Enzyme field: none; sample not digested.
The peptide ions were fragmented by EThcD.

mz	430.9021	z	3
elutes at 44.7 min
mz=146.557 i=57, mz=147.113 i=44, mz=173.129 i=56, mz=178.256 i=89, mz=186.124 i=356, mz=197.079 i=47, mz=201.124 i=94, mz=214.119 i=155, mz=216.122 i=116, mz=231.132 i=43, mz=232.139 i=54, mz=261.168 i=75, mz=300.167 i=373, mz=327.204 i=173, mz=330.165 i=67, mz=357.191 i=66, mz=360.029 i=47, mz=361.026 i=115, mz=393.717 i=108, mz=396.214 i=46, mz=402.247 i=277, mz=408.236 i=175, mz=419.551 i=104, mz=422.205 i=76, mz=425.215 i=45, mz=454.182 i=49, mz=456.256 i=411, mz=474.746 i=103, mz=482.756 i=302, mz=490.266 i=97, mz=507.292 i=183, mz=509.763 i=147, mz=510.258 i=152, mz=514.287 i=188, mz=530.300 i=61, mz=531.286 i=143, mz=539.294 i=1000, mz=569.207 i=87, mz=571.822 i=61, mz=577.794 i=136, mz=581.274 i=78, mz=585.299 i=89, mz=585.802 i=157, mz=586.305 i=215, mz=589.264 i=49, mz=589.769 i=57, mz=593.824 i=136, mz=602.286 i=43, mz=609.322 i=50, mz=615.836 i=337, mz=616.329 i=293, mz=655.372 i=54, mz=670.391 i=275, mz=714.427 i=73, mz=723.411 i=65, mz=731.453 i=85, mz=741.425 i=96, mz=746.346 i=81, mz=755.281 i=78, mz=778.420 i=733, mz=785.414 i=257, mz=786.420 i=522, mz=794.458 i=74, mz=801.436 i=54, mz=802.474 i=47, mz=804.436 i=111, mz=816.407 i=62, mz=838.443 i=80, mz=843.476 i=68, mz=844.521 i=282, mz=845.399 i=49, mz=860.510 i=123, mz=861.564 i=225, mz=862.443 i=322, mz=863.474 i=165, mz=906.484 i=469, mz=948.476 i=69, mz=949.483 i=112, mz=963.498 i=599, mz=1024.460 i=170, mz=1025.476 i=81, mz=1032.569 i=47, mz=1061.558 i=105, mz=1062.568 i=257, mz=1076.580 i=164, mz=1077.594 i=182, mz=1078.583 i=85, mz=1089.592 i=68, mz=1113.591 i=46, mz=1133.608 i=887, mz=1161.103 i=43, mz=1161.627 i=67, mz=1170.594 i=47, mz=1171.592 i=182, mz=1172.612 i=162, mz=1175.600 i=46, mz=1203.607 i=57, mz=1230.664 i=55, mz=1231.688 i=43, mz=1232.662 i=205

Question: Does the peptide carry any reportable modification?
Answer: No reportable modification.

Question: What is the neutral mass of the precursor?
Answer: Evaluating 3 × (m/z − 1.00728) gives 1289.684 Da.

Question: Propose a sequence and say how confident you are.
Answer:
- NVLYDRQGIGR - 99%

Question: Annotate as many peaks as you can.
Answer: 539.294 y9++, 1133.608 c10+, 778.420 c6+, 963.498 c8+, 786.420 z7+H+, 906.484 c7+, 186.124 a2+, 482.756 y8++, 402.247 y4+, 670.391 z6+, 785.414 z7+, 1062.568 z9+H+, 514.287 z5+, 507.292 c4+, 1077.594 y9+, 327.204 b3+, 1076.580 c9+, 214.119 b2+, 531.286 z9++, 216.122 z2+, 949.483 z8+H+, 1061.558 z9+, 474.746 z8++, 490.266 b4+, 948.476 z8+, 530.300 y5+, 232.139 y2+, 801.436 y7+

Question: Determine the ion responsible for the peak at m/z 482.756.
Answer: m/z 482.756 is due to y8++, that is, the last 8 residues (YDRQGIGR), charge 2+.

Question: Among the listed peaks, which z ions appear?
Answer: z2, z5, z6, z7, z8 and z9.

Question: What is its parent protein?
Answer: COP9 signalosome complex subunit 6 (COPS6, Q7L5N1), residues 310 to 320.